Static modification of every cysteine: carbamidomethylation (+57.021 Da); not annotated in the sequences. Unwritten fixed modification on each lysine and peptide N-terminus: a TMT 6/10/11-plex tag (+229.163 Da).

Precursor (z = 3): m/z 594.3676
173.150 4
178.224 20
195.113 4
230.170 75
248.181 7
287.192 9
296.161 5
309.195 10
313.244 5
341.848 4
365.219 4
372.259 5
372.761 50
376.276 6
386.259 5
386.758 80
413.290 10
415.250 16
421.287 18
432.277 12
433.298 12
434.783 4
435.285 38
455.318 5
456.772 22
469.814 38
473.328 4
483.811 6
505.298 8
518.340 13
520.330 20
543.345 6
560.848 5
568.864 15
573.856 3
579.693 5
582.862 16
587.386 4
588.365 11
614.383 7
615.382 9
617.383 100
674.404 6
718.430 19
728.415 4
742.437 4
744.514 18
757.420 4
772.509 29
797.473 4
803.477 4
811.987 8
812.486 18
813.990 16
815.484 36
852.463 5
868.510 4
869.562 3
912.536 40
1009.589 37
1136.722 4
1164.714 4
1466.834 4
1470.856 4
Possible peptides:
1) GQKPPPTPSGK, near certain, 99%
PTMs: only the fixed ones; Formula: C72[13C]12H140N17[15N]3O21; Precursor mass error: -0.3 ppm; Intensity explained: 66%; Bonds covered: 10 of 10; From protein: FERM, ARHGEF and pleckstrin domain-containing protein 1 (Farp1, F8VPU2); Neutral mass: 1780.081 Da
Fragment annotation: 617.383 [y4+], 386.758 [b3++], 230.170 [cleaved tag], 912.536 [y7+], 435.285 [b4++], 1009.589 [y8+], 815.484 [y6+], 772.509 [b3+], 456.772 [y7++], 520.330 [y3+], 718.430 [y5+], 744.514 [a3+], 582.862 [b7++], 415.250 [b2+], 433.298 [y2+], 588.365 [parent-H2O+++], 309.195 [y4++], 287.192 [b1+], 505.298 [y8++], 376.276 [y1+], 483.811 [b5++], 455.318 [internal-KP], 296.161 [internal-PPT], 195.113 [internal-PP], 797.473 [y6-H2O+], 1164.714 [b7+], 1136.722 [a7+], 573.856 [b7-H2O++], 869.562 [b4+]

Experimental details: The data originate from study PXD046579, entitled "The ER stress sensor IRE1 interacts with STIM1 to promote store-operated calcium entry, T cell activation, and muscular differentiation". The sample comes from Mus musculus. Sample details: strain: mouse embryonic fibroblasts; material: cells; medium: 25 mM glucose medium; extract: Fe-NTA phosphopeptide enrichment; mixed genotypes: IRE1 knockout and IRE1 knockout with IRE1-HA re-expression. Proteolytic enzyme: trypsin. Which instrument and fragmentation? Orbitrap Fusion Lumos and HCD.